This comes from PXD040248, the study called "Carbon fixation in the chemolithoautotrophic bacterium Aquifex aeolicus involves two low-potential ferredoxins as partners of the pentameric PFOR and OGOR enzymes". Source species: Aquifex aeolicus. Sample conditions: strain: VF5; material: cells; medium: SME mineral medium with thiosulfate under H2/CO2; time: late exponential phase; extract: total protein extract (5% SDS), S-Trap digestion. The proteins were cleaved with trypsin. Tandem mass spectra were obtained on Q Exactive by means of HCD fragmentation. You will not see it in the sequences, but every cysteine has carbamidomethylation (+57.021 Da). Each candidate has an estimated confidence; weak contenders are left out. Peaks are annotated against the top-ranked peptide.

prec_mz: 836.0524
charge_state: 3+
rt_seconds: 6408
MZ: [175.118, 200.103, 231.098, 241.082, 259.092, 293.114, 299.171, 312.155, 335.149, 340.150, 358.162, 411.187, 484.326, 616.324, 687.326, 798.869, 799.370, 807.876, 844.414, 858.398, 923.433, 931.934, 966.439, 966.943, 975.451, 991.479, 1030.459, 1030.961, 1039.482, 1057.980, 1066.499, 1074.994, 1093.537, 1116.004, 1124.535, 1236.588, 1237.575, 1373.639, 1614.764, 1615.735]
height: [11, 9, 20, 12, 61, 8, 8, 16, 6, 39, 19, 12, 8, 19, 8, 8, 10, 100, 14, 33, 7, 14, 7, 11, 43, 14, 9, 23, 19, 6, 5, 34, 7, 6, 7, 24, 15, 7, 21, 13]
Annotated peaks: 175.118: y1, 335.149: y2, 616.324: y5, 844.414: y8, 991.479: y9, 1236.588: y12, 1373.639: y13, 687.326: y13^2, 1614.764: y16, 807.876: y16^2, 858.398: y17^2, 931.934: y18^2, 975.451: y19^2, 1039.482: y20^2, 1074.994: y21^2, 1124.535: y22^2, 259.092: b2, 358.162: b3, 798.869: y16-18^2, 799.370: y16-17^2, 923.433: y18-17^2, 966.439: y19-18^2, 966.943: y19-17^2, 1030.961: y20-17^2, 1066.499: y21-17^2, 241.082: b2-18, 340.150: b3-18, 411.187: b4-18, 231.098: a2, 200.103: internal-AQ, 299.171: internal-VAQ
Candidate peptides: {"EEVAQSFTPGSHGSTFGGNPLACR": "very strong, 99%"}
Chemical formula: C106H160N32O37S | Intensity explained: 88% | Backbone bonds with an ion: 14 of 23 | Protein: Acetylornithine aminotransferase (argD, O66442) | Residues: 257-280 | Protein's organism: Aquifex aeolicus | Neutral mass: 2505.135 Da | Order not fixed by the main ion series: P9-S11, G13-T15, G17-N19, P20-A22